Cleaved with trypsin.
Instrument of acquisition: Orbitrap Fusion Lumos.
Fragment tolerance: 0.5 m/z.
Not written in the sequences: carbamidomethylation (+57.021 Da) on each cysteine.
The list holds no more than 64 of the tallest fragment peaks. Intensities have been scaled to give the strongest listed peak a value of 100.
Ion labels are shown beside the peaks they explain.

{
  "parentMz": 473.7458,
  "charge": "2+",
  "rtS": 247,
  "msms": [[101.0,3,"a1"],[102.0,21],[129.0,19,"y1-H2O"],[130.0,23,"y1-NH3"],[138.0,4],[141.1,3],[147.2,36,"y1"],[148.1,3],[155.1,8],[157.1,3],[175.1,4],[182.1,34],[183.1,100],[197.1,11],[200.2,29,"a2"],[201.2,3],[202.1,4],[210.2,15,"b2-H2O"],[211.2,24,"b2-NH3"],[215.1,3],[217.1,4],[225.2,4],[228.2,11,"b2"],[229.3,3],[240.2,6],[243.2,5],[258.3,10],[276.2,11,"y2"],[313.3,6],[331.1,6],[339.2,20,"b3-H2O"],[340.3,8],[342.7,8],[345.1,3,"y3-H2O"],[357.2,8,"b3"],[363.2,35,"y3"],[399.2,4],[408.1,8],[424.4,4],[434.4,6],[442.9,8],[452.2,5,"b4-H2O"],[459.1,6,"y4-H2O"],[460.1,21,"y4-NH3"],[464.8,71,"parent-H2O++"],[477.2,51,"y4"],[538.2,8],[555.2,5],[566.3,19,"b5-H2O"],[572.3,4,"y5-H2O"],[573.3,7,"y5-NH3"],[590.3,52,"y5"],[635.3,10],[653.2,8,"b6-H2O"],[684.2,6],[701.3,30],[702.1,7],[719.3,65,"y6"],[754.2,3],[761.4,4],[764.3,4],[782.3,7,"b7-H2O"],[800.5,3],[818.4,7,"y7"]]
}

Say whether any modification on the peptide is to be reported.
The answer is no.

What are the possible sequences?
{"QVELNSEK": "very high"}

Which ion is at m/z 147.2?
It is y1 at m/z 147.2: the last residue (K), charge 1+.

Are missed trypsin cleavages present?
No, none.

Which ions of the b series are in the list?
b2 and b3.